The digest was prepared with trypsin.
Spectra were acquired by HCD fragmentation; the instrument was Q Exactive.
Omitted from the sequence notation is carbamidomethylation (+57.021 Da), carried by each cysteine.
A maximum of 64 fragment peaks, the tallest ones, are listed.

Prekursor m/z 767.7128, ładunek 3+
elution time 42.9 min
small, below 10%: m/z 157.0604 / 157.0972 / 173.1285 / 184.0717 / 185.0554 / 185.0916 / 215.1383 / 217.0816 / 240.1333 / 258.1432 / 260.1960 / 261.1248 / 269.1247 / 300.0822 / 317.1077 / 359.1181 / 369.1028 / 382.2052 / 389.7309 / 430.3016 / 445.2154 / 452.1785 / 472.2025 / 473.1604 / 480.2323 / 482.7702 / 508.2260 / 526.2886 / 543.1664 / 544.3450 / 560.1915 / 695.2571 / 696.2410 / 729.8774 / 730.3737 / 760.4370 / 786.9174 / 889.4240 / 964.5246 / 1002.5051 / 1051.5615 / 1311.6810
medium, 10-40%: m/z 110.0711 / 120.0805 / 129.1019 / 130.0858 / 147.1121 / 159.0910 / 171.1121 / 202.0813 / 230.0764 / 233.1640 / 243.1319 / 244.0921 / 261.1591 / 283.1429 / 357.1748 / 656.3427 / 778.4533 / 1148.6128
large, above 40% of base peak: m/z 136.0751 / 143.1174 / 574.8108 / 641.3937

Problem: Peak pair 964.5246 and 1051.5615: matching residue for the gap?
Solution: Gap: 87.0369 | Match: serine (S) | Residue mass: 87.0320

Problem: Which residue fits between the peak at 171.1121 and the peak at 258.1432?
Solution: Gap of 87.0311 observed, consistent with residue mass 87.0320 for serine (S).

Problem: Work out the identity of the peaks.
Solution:
147.11	y1
260.20	y2
430.30	y4
544.35	y5
641.39	y6
778.45	y7
389.73	y7^2+
964.52	y8
482.77	y8^2+
1051.56	y9
526.29	y9^2+
1148.61	y10
574.81	y10^2+
1311.68	y11
656.34	y11^2+
729.88	y12^2+
171.11	b2
258.14	b3
129.10	y1-H2O
130.09	y1-NH3
240.13	b3-H2O
143.12	a2
157.10	internal PS-CO
184.07	internal SN-H2O
185.09	internal PS
202.08	internal SN
215.14	internal EL-CO
230.08	internal ND
233.16	internal LF-CO
243.13	internal EL
244.09	internal NE
261.12	internal YP
261.16	internal LF
269.12	internal PNG
317.11	internal SND
357.17	internal NEL
359.12	internal DNE
382.21	internal PNGL
472.20	internal DNEL
473.16	internal NDNE
508.23	internal PSWH
110.07	immonium H
120.08	immonium F
136.08	immonium Y
159.09	immonium W
730.37	y12^2+ isotope

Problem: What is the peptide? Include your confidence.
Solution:
- GLSNDNELFYPSWHPNGLIK (very strong)

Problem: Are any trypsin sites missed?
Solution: No site was missed.

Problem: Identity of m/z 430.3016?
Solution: The peak at m/z 430.3016 is assigned to y4, which represents the last 4 residues (GLIK), charge 1+.